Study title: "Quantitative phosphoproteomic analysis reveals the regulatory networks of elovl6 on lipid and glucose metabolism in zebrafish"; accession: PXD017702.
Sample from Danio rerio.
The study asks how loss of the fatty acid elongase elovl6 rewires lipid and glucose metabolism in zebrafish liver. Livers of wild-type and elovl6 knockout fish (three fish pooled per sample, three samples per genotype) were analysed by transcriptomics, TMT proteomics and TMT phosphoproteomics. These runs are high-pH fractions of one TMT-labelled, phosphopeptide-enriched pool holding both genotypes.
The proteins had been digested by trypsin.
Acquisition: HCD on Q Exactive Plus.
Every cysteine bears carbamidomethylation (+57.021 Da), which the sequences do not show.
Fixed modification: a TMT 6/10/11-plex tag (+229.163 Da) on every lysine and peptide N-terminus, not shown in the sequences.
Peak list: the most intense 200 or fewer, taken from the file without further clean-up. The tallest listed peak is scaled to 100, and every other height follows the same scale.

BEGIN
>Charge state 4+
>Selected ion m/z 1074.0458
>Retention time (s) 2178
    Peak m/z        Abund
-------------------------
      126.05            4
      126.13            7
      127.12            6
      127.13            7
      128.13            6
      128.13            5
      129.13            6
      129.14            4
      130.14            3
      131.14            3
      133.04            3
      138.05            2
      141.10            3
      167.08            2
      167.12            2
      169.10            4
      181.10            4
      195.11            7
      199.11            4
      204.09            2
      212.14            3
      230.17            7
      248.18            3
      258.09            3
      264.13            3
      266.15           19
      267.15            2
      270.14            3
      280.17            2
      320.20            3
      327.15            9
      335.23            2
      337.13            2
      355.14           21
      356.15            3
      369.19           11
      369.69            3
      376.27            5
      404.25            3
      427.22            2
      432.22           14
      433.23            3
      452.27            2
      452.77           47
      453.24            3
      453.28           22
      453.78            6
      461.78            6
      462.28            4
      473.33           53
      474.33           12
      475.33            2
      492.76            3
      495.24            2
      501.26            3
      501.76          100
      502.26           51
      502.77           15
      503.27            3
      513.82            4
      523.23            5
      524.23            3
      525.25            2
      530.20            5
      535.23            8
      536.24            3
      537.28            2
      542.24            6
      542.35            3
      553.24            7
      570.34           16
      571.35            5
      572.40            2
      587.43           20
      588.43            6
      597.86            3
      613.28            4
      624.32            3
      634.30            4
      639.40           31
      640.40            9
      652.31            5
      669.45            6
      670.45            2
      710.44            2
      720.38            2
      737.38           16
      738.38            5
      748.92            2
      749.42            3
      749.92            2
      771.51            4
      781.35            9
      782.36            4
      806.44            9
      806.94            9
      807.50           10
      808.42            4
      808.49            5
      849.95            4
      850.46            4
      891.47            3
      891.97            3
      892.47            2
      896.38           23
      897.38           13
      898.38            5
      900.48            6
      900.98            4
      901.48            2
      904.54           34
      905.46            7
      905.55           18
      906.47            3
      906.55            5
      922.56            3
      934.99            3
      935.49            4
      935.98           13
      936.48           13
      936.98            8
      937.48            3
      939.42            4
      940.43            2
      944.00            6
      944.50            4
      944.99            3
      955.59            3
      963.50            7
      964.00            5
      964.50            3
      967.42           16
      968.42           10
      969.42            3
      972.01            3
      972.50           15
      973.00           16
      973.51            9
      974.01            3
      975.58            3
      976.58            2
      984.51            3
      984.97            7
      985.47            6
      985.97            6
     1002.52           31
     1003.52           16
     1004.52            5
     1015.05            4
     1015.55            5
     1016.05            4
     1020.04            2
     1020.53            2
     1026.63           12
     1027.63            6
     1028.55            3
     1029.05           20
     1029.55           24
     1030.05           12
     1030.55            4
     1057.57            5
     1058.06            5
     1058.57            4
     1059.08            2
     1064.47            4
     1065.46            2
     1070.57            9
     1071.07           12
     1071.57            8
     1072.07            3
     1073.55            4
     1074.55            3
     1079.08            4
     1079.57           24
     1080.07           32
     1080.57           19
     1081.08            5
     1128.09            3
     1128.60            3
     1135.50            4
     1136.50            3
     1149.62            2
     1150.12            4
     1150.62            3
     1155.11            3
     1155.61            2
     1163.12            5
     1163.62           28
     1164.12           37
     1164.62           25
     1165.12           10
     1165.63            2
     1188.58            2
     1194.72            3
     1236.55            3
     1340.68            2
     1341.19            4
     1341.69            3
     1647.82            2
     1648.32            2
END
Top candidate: KPSPSAPASSQNSTSGITPAPPCPTVEDAPPAPS[Phospho]PK [99%]
Formula: C175[13C]12H302N44[15N]3O63PS | Monoisotopic mass: 4292.1645 Da | Precursor error: -2.4 ppm | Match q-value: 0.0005
Explained peaks: y1 = 376.27, y2 = 473.33, y4 = 737.38, y4++ = 369.19, y5 = 808.42, y6 = 905.46, y6++ = 453.24, y7 = 1002.52, y7++ = 501.76, y8++ = 537.28, y9 = 1188.58, y16++ = 984.97, b1 = 587.43, b3 = 771.51, b5 = 955.59, b6 = 1026.63, b6++ = 513.82, b8 = 1194.72, b8++ = 597.86, b11++ = 748.92, b16++ = 972.01, b17++ = 1028.55, b18++ = 1079.08, b20++ = 1163.12, y3-H3PO4 = 542.35, y4-H3PO4 = 639.40, y4-H3PO4++ = 320.20, y5-H3PO4 = 710.44, y6-H3PO4 = 807.50, y6-H3PO4++ = 404.25, y7-H3PO4 = 904.54, y7-H2O = 984.51, y7-H3PO4++ = 452.77, y7-H2O++ = 492.76, y8-H3PO4 = 975.58, y16-H3PO4++ = 935.98, b14-NH3++ = 891.47, b15-NH3++ = 934.99, b16-NH3++ = 963.50, b17-NH3++ = 1020.04, b18-NH3++ = 1070.57, internal AP-CO = 141.10, internal PP-CO = 167.12, internal AP = 169.10, internal TP-H2O = 181.10, internal PP = 195.11, internal TP = 199.11, internal PC = 258.09, internal PAP = 266.15, internal TPA = 270.14, internal PPC = 355.14, internal PTVE = 427.22, internal PAPPC = 523.23, internal PPAPS[Phospho] = 530.20, internal PTVED = 542.24, internal PPCPT = 553.24, internal PTVEDA = 613.28, internal PPCPTV = 652.31, Imm-C(cam) = 133.04, whole tag = 230.17, reporter = 126.13, reporter = 127.12, reporter = 127.13, reporter = 128.13, reporter = 128.13, reporter = 129.13, reporter = 129.14, reporter = 130.14, reporter = 131.14, internal PAP 13C = 267.15, internal PPC 13C = 356.15, y4++ 13C = 369.69, y7-H3PO4++ 13C = 453.28, y7-H3PO4++ 13C2 = 453.78, y2 13C = 474.33, y2 13C2 = 475.33, y7++ 13C = 502.26, y7++ 13C2 = 502.77, y7++ 13C3 = 503.27, internal PAPPC 13C = 524.23, b1 13C = 588.43, y4-H3PO4 13C = 640.40, y4 13C = 738.38, b11++ 13C = 749.42, b11++ 13C2 = 749.92, y6-H3PO4 13C = 808.49, b14-NH3++ 13C = 891.97, b14-NH3++ 13C2 = 892.47, y7-H3PO4 13C = 905.55, y6 13C = 906.47, y7-H3PO4 13C2 = 906.55, b15-NH3++ 13C = 935.49, y16-H3PO4++ 13C = 936.48, y16-H3PO4++ 13C2 = 936.98, y16-H3PO4++ 13C3 = 937.48, b16-NH3++ 13C = 964.00, b16-NH3++ 13C2 = 964.50, y8-H3PO4 13C = 976.58, y16++ 13C = 985.47, y16++ 13C2 = 985.97, y7 13C = 1003.52, y7 13C2 = 1004.52, b17-NH3++ 13C = 1020.53, b6 13C = 1027.63, b18-NH3++ 13C = 1071.07, b18-NH3++ 13C2 = 1071.57, b18-NH3++ 13C3 = 1072.07